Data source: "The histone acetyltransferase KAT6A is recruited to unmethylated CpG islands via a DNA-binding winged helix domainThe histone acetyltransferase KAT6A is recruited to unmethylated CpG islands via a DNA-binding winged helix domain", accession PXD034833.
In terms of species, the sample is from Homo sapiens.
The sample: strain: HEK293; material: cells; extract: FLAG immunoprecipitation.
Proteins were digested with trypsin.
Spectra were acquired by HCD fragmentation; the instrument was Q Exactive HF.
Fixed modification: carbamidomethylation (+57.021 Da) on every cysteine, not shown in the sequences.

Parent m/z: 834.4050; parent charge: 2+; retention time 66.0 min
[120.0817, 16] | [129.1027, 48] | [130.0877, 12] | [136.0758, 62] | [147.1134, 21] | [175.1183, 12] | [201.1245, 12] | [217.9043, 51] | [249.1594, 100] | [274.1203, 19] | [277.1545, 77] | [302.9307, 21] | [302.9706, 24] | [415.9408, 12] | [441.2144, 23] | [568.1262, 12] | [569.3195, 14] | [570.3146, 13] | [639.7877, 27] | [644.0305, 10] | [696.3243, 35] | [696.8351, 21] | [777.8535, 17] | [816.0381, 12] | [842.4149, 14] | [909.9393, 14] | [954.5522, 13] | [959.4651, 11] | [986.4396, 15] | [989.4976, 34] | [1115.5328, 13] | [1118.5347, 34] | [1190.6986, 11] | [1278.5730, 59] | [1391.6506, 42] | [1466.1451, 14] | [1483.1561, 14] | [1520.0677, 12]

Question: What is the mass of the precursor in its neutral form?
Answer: The neutral mass is 1666.795 Da, from (m/z − 1.00728) × 2.

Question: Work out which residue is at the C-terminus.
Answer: Lysine, symbol K.

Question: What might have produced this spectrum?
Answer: LYLCEFCLKYMK (0.99)

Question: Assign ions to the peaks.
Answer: y1 at 147.1134 | y3 at 441.2144 | y4 at 569.3195 | y6 at 842.4149 | y7 at 989.4976 | y8 at 1118.5347 | y9 at 1278.5730 | y9++ at 639.7877 | y10 at 1391.6506 | y10++ at 696.3243 | y11++ at 777.8535 | b2 at 277.1545 | y1-H2O at 129.1027 | y1-NH3 at 130.0877 | a2 at 249.1594 | internal LC at 274.1203 | Imm-F at 120.0817 | Imm-Y at 136.0758

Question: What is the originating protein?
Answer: Histone acetyltransferase KAT6A (KAT6A, Q92794), residues 537 to 548 (shared; other genes: 1).

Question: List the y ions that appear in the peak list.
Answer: y1, y3, y4, y6, y7, y8, y9, y10 and y11.